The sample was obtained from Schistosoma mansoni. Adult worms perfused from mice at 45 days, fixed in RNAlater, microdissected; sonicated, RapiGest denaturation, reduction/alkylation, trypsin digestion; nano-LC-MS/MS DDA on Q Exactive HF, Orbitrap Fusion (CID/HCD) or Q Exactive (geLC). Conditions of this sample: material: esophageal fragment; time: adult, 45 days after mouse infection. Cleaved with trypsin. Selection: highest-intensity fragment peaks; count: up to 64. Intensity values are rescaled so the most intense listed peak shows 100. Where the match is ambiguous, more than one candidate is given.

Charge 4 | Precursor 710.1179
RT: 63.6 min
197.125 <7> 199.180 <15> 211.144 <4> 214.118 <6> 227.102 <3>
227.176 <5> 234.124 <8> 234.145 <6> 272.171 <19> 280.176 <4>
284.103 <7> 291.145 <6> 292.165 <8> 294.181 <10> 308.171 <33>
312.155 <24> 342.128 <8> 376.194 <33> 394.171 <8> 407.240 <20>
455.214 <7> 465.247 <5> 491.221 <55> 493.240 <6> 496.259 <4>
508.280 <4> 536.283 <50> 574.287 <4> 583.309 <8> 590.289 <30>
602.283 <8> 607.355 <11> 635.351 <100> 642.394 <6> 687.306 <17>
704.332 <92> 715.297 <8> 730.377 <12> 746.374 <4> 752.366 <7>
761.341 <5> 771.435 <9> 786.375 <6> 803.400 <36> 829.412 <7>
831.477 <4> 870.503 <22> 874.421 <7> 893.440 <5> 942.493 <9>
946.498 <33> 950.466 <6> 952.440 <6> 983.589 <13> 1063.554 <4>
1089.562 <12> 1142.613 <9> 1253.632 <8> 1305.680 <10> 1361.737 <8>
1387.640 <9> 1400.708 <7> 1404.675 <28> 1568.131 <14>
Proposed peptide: [Carbamidomethyl]-LHVEVPVDPVYKPEDLFVNVDSNR (leaning); alternatively LH[Carbamidomethyl]VEVPVDPVYKPEDLFVNVDSNR (doubtful)
The fragments leave the site open.
Measured neutral mass: 2836.442 Da
Annotated peaks (first sequence): 376.194 is y3, 491.221 is y4, 590.289 is y5, 704.332 is y6, 803.400 is y7, 950.466 is y8, 1063.554 is y9, 1404.675 is y12, 308.171 is b2, 407.240 is b3, 536.283 is b4, 635.351 is b5, 831.477 is b7, 946.498 is b8, 1142.613 is b10, 1305.680 is b11, 687.306 is y6-NH3, 786.375 is y7-NH3, 1387.640 is y12-NH3, 280.176 is a2, 607.355 is a5, 214.118 is internal VN, 227.102 is internal PE, 292.165 is internal YK, 312.155 is internal PVD, 342.128 is internal PED, 455.214 is internal PEDL, 465.247 is internal HVEV, 508.280 is internal PVDPV, 602.283 is internal PEDLF